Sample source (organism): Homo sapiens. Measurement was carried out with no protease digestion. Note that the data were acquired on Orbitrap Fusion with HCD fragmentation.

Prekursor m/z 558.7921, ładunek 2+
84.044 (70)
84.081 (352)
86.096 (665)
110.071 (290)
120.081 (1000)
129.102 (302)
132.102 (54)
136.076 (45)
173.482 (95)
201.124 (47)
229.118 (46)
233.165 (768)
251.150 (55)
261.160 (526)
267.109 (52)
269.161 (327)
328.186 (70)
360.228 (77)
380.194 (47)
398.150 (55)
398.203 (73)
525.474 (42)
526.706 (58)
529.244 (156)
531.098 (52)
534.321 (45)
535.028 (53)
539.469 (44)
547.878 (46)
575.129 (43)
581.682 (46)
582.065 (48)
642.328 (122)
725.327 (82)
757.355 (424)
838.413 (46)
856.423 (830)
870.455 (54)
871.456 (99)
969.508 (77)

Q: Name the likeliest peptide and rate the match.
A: FLVDIMEHL, secure

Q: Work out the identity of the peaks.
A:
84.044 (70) E-H2O immonium
84.081 (352) ?
86.096 (665) L/I immonium
110.071 (290) H immonium
120.081 (1000) F immonium
129.102 (302) ?
132.102 (54) y(1)
136.076 (45) ?
173.482 (95) ?
201.124 (47) internal DI-CO
229.118 (46) internal DI
233.165 (768) a(2)
251.150 (55) y(2)-H2O
261.160 (526) b(2)
267.109 (52) internal EH
269.161 (327) y(2)
328.186 (70) internal LVD
360.228 (77) b(3)
380.194 (47) y(3)-H2O
398.150 (55) internal MEH
398.203 (73) y(3)
525.474 (42) ?
526.706 (58) ?
529.244 (156) y(4)
531.098 (52) ?
534.321 (45) ?
535.028 (53) ?
539.469 (44) ?
547.878 (46) ?
575.129 (43) ?
581.682 (46) ?
582.065 (48) ?
642.328 (122) y(5)
725.327 (82) ?
757.355 (424) y(6)
838.413 (46) y(7)-H2O
856.423 (830) y(7)
870.455 (54) ?
871.456 (99) ?
969.508 (77) y(8)

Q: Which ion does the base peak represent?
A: The identity of the m/z 120.081 peak is F immonium: the immonium ion of phenylalanine.

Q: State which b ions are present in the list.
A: b2 and b3.